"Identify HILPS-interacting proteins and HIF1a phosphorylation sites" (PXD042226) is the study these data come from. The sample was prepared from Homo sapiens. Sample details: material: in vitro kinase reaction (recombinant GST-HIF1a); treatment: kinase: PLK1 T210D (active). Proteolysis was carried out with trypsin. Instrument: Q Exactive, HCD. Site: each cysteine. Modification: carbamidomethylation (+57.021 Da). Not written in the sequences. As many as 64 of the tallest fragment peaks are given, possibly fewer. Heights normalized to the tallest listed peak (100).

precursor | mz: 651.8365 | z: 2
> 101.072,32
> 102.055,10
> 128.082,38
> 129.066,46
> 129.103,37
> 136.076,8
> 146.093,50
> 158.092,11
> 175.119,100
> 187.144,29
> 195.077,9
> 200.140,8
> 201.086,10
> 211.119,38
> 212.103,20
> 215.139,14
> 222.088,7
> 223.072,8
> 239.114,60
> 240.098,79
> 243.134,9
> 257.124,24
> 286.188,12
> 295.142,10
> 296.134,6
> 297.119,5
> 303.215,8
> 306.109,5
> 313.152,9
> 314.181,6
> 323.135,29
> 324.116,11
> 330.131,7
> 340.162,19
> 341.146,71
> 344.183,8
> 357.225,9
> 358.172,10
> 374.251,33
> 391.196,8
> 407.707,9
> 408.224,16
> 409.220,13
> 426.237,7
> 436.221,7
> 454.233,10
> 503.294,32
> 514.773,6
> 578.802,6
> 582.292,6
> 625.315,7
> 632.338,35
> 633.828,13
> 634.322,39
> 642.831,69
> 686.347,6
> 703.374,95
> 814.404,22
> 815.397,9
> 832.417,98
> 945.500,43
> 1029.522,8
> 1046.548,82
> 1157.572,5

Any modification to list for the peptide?
No modifications to list.

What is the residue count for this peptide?
Residues: 11.

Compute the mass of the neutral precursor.
Subtract 1.00728 from the m/z and multiply the result by 2: 1301.658 Da.

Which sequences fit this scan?
QQTLEAEEAKR [0.99]

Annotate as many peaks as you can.
101.072 is a1, 102.055 is E immonium, 158.092 is y1-17, 175.119 is y1, 187.144 is internal TL-28, 200.140 is internal AK, 201.086 is internal EA, 215.139 is internal TL, 239.114 is b2-18, 240.098 is b2-17, 243.134 is internal LE, 257.124 is b2, 286.188 is y2-17, 303.215 is y2, 330.131 is internal EAE, 340.162 is b3-18, 341.146 is b3-17, 344.183 is internal TLE, 357.225 is y3-17, 358.172 is b3, 374.251 is y3, 407.707 is y7-18^2, 454.233 is b4-17, 503.294 is y4, 514.773 is y9-18^2, 578.802 is y10-18^2, 582.292 is b5-18, 632.338 is y5, 642.831 is precursor-18^2, 686.347 is y6-17, 703.374 is y6, 814.404 is y7-18, 815.397 is y7-17, 832.417 is y7, 945.500 is y8, 1029.522 is y9-17, 1046.548 is y9, 1157.572 is y10-17

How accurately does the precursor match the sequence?
Theoretical m/z 651.8360; mass error +0.7 ppm.

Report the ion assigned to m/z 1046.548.
At m/z 1046.548 the ion is y9, which denotes the last 9 residues (TLEAEEAKR), charge 1+.

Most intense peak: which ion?
Identity of m/z 175.119: y1 - the last residue (R), charge 1+.